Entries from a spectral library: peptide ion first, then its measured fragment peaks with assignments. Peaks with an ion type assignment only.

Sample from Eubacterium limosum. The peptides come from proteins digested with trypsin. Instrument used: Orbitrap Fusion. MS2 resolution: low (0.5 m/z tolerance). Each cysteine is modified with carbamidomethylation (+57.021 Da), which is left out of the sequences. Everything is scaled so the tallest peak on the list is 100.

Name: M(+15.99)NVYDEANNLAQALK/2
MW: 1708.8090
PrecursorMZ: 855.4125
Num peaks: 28
331.2 18 y3
361.1 34 b3
459.3 12 y4
530.3 32 y5
643.3 17 y6
757.4 19 y7
768.3 11 b6
846.4 100 precursor-18^2
871.5 29 y8
872.5 16 y8 isotope
942.5 33 y9
943.4 16 y9 isotope
1071.6 29 y10
1072.6 15 y10 isotope
1180.4 20 b10
1186.5 59 y11
1187.4 20 y11 isotope
1251.5 15 b11
1349.6 87 y12
1350.6 54 y12 isotope
1379.6 20 b12
1380.5 12 b12 isotope
1448.7 12 y13
1450.6 15 b13
1546.7 13 b14-17
1547.6 11 b14-17 isotope
1563.6 33 b14
1564.7 19 b14 isotope
Certainty: 99%